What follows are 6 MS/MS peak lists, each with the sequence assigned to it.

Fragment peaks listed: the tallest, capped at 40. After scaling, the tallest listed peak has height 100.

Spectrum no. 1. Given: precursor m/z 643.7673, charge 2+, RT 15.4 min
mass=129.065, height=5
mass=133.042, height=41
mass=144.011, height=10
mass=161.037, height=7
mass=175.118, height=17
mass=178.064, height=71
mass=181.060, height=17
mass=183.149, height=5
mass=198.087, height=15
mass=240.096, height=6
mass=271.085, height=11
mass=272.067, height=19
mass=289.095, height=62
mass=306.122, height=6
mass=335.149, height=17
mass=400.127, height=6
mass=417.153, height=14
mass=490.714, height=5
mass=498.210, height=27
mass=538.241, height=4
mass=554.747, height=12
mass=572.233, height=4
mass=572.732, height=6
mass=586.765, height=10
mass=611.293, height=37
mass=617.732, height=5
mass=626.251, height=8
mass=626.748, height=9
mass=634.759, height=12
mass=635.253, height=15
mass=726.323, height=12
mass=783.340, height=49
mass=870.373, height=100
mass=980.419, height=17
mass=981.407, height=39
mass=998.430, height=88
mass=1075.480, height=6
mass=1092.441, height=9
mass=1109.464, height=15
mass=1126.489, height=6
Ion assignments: 175.12 y1 +R | 335.15 y2 +C[Carbamidomethyl] | 498.21 y3 +Y | 611.29 y4 +L | 726.32 y5 +D | 783.34 y6 +G | 870.37 y7 +S | 998.43 y8 +Q | 1126.49 y9 +Q | 289.10 b2 +C[Carbamidomethyl]Q | 417.15 b3 +Q | 980.42 y8-H2O | 981.41 y8-NH3 | 490.71 y8-H2O^2 | 1109.46 y9-NH3 | 554.75 y9-H2O^2 | 271.09 b2-H2O | 272.07 b2-NH3 | 400.13 b3-NH3 | 133.04 a1 | 634.76 prec-H2O^2 | 635.25 prec-NH3^2
Interpretation: C[Carbamidomethyl]QQSGDLYC[Carbamidomethyl]R
Certainty: 0.99
Intensity explained: 75%; Observed mass: 1285.520 Da

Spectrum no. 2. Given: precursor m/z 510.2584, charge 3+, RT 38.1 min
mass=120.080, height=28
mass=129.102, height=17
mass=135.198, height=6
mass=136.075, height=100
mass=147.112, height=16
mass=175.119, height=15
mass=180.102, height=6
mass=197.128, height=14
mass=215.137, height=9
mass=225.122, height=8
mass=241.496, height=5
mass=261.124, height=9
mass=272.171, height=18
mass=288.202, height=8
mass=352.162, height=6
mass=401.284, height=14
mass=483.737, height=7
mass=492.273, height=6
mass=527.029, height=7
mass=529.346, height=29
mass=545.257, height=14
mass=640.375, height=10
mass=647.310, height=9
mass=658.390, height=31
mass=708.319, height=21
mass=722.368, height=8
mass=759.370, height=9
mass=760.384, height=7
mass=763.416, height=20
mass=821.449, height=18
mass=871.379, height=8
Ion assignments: 175.12 y1 +R | 288.20 y2 +L | 401.28 y3 +L | 529.35 y4 +Q | 658.39 y5 +E | 821.45 y6 +Y | 545.26 b5 | 708.32 b6 +Y | 871.38 b7 +Y | 640.38 y5-H2O | 136.08 imm(Y)
Interpretation: KSEEAYYEQLLR
Certainty: 0.99
Intensity explained: 56%; Observed mass: 1527.753 Da

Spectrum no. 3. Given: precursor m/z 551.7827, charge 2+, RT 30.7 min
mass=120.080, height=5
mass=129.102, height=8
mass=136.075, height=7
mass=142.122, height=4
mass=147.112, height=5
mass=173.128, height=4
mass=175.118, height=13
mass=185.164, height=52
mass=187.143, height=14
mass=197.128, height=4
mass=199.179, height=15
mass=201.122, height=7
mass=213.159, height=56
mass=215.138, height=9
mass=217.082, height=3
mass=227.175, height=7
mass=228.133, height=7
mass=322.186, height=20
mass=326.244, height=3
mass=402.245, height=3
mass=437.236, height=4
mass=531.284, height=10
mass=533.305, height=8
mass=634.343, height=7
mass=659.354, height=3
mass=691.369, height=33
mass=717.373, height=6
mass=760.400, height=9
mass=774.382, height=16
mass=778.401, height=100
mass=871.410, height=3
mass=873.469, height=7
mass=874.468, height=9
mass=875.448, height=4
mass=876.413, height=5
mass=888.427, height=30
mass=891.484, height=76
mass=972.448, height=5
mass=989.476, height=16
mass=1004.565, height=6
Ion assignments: 175.12 y1 +R | 402.25 y3 +NI | 531.28 y4 +E | 717.37 y5 +W | 774.38 y6 +G | 888.43 y7 +N | 989.48 y8 +T | 215.14 b2 +IT | 871.41 y7-NH3 | 972.45 y8-NH3 | 197.13 b2-H2O | 187.14 a2
Interpretation: ITNGWENIR
Certainty: 0.90
Intensity explained: 22%; Observed mass: 1101.551 Da

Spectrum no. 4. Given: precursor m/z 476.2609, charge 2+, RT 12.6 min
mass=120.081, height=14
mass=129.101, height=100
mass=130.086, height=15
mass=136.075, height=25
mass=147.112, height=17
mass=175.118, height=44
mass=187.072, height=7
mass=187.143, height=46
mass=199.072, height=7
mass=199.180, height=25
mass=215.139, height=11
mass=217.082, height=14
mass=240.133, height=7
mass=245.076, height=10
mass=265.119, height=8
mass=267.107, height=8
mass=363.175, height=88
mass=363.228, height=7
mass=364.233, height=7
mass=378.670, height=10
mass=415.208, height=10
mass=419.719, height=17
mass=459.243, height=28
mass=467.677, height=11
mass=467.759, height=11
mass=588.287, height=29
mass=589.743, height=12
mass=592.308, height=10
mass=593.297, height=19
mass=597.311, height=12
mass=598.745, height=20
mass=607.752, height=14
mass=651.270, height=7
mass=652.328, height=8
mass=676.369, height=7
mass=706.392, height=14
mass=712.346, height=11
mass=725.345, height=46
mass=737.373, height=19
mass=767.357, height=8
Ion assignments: 175.12 y1 +R | 459.24 y3 +FH | 588.29 y4 +E | 725.35 y5 +H | 363.18 y5^2 | 419.72 y6^2 +I | 364.23 b3 +IIH | 199.18 a2 | 120.08 imm(F)
Interpretation: IIHEFHR
Certainty: 0.98
Intensity explained: 38%; Observed mass: 950.507 Da

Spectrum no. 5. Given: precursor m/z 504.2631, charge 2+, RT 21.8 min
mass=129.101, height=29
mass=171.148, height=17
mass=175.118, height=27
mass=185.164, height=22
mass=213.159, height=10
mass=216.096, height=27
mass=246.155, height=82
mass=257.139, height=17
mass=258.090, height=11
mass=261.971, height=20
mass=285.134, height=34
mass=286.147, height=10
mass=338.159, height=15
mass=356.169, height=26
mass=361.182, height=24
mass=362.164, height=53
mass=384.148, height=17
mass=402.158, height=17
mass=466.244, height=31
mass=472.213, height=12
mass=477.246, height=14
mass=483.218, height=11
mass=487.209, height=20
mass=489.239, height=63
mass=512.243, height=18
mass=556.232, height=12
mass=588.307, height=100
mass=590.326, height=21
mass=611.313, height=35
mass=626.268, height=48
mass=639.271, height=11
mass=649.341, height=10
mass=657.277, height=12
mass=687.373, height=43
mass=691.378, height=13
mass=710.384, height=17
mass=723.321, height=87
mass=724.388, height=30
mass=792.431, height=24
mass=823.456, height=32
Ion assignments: 477.25 y4 | 590.33 y5 +I | 691.38 y6 +T | 792.43 y7 +T | 216.10 b2 +TN | 129.10 y1-H2O
Interpretation: TNTTIC[Carbamidomethyl]LGK
Certainty: 0.90
Intensity explained: 11%; Observed mass: 1006.512 Da

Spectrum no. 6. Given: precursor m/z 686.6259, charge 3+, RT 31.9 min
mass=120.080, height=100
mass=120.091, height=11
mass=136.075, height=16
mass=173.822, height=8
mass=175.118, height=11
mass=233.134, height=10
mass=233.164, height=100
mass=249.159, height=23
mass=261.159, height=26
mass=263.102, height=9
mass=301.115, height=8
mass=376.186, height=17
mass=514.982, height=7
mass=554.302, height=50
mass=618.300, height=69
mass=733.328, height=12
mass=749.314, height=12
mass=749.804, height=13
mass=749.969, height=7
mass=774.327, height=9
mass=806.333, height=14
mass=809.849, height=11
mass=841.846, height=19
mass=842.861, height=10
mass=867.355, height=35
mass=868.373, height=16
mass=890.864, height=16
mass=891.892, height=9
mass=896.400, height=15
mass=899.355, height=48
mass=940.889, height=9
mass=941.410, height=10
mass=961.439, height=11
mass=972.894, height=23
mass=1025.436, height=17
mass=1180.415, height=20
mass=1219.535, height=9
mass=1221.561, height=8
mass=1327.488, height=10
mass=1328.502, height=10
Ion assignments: 175.12 y1 +R | 618.30 y5 | 733.33 y6 +D | 896.40 y7 +Y | 1025.44 y8 +E | 1219.54 y10 +GH | 749.31 y12^2 +YD | 806.33 y13^2 +N | 841.85 y14^2 +A | 899.36 y15^2 +D | 972.89 y16^2 +F | 261.16 b2 +LF | 376.19 b3 +D | 554.30 y5-CH4SO | 961.44 y8-CH4SO | 774.33 y13-CH4SO^2 | 809.85 y14-CH4SO^2 | 867.36 y15-CH4SO^2 | 890.86 y15-NH3^2 | 940.89 y16-CH4SO^2 | 233.16 a2 | 263.10 internal FD | 301.12 internal DAN | 120.08 imm(F) | 136.08 imm(Y)
Interpretation: LFDANYDGHEYDPM[Oxidation]QAR
Certainty: 0.99
Intensity explained: 80%; Observed mass: 2056.856 Da

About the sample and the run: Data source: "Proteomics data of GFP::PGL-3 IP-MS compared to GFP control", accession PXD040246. The sample was obtained from Caenorhabditis elegans. Recorded for this sample: material: embryos; treatment: heat stress (26 °C); extract: GFP-Trap immunoprecipitation. Protein cleavage by trypsin. Instrument: Orbitrap Exploris 480; fragmentation: HCD.